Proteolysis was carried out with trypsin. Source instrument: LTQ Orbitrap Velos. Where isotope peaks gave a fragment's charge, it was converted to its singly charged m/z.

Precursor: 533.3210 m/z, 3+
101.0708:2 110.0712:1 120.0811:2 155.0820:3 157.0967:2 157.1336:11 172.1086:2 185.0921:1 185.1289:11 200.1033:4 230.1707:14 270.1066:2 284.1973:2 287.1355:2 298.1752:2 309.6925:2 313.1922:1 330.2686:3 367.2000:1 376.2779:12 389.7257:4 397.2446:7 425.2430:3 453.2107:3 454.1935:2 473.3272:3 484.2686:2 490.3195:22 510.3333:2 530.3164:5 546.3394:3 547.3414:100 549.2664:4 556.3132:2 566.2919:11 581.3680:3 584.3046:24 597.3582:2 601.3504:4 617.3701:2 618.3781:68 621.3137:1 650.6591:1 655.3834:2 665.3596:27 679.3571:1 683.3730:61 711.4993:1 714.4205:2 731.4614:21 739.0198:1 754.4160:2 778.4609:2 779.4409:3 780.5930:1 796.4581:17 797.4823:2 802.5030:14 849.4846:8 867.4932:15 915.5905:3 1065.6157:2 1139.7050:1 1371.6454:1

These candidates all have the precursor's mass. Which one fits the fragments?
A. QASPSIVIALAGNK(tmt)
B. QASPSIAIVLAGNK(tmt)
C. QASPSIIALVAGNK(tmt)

QASPSIVIALAGNK(tmt), listed as A. How many b and y ions match? 14 for A, 10 for B and 8 for C.

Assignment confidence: firm
Annotation: 101.0708 is a_1, 157.0967 is int. SP-CO, 157.1336 is int. IA-CO, 172.1086 is a_2, 185.0921 is int. SP, 185.1289 is int. IA, 200.1033 is b_2, 230.1707 is intact tag, 270.1066 is b_3-NH3, 284.1973 is int. VIA, 287.1355 is b_3, 298.1752 is int. PSI, 309.6925 is y_4(2+), 376.2779 is y_1, 397.2446 is int. PSIV, 453.2107 is b_5-H2O, 454.1935 is b_5-NH3, 490.3195 is y_2, 510.3333 is int. PSIVI, 530.3164 is y_3-NH3, 547.3414 is y_3, 556.3132 is a_6, 566.2919 is b_6-H2O, 581.3680 is int. PSIVIA, 584.3046 is b_6, 601.3504 is y_4-NH3, 618.3781 is y_4, 655.3834 is a_7, 665.3596 is b_7-H2O, 683.3730 is b_7, 731.4614 is y_5, 796.4581 is b_8, 802.5030 is y_6, 849.4846 is b_9-H2O, 867.4932 is b_9, 915.5905 is y_7